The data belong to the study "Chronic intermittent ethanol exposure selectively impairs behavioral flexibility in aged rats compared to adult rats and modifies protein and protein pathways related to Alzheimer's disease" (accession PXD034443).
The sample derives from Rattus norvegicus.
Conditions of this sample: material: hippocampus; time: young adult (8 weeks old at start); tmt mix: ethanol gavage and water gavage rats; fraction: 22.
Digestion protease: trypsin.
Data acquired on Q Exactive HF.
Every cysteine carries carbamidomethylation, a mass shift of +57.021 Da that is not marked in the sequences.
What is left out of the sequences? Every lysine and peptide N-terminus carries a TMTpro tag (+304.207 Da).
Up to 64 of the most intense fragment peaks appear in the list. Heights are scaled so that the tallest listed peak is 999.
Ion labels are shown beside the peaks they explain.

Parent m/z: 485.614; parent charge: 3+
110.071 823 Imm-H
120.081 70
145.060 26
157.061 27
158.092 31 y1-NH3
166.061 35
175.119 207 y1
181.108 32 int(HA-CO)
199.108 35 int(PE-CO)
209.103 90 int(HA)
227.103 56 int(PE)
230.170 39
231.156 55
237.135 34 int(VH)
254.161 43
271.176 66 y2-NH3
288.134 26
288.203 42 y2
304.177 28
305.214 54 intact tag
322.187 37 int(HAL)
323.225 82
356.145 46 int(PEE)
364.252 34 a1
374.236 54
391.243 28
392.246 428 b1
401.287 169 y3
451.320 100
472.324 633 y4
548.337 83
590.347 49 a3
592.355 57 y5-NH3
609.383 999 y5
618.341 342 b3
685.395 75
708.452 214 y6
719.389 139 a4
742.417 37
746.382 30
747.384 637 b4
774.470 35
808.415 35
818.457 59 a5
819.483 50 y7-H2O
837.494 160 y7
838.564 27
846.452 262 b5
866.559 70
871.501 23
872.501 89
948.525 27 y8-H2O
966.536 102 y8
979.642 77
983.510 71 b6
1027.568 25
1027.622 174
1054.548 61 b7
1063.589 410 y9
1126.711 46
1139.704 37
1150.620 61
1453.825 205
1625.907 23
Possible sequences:
1. SPEEVHALLR, 0.99
Bonds covered: 9 of 9
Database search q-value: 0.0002
From protein: Dpy-19 like C-mannosyltransferase 3 (Dpy19l3, D4A9G5)
Position in protein: 620-629
Residues whose order the peaks leave open: none